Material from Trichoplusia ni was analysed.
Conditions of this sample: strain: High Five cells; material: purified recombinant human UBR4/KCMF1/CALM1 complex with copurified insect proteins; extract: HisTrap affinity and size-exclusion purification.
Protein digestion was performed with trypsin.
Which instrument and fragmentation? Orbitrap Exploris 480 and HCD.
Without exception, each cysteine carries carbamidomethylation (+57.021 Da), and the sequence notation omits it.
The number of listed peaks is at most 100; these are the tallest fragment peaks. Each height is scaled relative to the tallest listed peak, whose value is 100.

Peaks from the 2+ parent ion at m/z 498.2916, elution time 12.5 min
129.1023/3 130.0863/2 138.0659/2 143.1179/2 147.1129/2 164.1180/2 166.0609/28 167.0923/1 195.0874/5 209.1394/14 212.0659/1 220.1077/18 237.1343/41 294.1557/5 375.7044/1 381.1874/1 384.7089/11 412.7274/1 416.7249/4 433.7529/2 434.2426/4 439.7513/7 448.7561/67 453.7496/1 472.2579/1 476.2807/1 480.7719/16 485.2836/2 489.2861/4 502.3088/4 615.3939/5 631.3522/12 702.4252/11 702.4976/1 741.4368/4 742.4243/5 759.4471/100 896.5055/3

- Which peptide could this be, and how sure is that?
  VHGSLARAGK
Reliability: 0.99

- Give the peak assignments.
  129.1023 (y1-H2O); 130.0863 (y1-NH3); 147.1129 (y1); 167.0923 (int. HG-CO); 195.0874 (int. HG); 209.1394 (a2); 237.1343 (b2); 294.1557 (b3); 381.1874 (b4); 416.7249 (b9-NH3++); 439.7513 (y9-H2O++); 448.7561 (y9++); 485.2836 (y5-NH3); 489.2861 (p-H2O++); 502.3088 (y5); 615.3939 (y6); 702.4252 (y7); 741.4368 (y8-H2O); 742.4243 (y8-NH3); 759.4471 (y8); 896.5055 (y9)

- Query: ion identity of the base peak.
  Peak m/z 759.4471 -> y8: the last 8 residues (GSLARAGK), charge 1+.

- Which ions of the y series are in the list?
  y1, y5, y6, y7, y8 and y9.

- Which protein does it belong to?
  Ubiquitin-like protein FUBI (LOC113505380, A0A7E5WSQ1), residues 73 to 82.

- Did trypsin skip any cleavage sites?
  missed=1; after R7.